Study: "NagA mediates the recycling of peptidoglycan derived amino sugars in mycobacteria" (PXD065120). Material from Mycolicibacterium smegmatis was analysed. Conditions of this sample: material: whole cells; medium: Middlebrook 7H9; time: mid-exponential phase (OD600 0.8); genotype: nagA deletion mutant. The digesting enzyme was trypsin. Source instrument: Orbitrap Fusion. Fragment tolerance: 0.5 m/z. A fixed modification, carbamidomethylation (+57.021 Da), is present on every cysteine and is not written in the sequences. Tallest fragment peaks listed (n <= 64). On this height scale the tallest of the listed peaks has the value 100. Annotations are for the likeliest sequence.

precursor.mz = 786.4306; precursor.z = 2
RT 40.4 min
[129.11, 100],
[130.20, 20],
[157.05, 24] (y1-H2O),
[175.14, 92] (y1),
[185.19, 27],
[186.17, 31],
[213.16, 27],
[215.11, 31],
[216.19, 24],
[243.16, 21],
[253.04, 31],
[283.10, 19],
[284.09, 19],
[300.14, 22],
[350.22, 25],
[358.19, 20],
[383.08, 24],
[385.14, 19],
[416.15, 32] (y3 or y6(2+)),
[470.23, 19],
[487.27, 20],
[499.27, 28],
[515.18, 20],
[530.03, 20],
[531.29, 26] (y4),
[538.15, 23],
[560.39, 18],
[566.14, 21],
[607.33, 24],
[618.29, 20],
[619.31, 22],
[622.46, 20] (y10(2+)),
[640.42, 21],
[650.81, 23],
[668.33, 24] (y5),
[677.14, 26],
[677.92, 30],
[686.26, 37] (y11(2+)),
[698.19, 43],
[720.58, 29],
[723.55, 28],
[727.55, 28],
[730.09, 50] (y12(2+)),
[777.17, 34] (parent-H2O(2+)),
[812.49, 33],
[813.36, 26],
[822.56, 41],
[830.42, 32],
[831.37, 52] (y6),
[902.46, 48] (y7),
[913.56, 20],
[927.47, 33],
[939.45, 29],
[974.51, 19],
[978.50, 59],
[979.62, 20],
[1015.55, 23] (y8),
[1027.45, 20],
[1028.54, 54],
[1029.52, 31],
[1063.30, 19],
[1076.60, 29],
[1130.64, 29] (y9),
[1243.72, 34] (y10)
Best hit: ISQLDLAYHDIKR
Confidence: very high, 99%
Other contenders: none
Monoisotopic mass: 1570.8467 Da
Intensity explained: 27%
Cleavages seen: 10 of 12